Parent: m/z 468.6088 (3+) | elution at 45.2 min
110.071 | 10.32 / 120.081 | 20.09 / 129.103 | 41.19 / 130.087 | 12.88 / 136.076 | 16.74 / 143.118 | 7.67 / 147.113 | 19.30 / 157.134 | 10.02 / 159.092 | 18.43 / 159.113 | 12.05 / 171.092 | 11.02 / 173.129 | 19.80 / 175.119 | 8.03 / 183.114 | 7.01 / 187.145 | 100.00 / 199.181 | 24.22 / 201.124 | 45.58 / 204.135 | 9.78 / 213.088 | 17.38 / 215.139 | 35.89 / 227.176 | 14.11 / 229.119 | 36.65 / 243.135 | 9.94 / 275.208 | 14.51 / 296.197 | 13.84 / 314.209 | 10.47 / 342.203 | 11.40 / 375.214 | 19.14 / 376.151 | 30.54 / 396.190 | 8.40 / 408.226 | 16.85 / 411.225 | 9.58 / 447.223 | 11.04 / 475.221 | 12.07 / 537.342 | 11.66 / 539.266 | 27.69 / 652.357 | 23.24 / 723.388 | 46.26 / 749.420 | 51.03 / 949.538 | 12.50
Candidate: VELLSIPDYVKK, almost certain
Modified residues: none
Calculated mass: 1402.8072 Da
Matched intensity: 41%
Cleavages seen: 7 of 11
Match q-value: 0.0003
Measured neutral mass: 1402.805 Da
Stretches of unproven order: V1-E2, S5-I6, P7-D8, Y9-V10
Peaks accounted for:
y1-18: 129.103
y1-17: 130.087
imm Y: 136.076
y1: 147.113
a2: 201.124
b2: 229.119
y2: 275.208
a3: 314.209
b3: 342.203
y6^2: 375.214
internal PDY: 376.151
internal PDYV: 475.221
y4: 537.342
y6: 749.420
y8: 949.538

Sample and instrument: Protein cleavage by trypsin. Method used for fragmentation: HCD.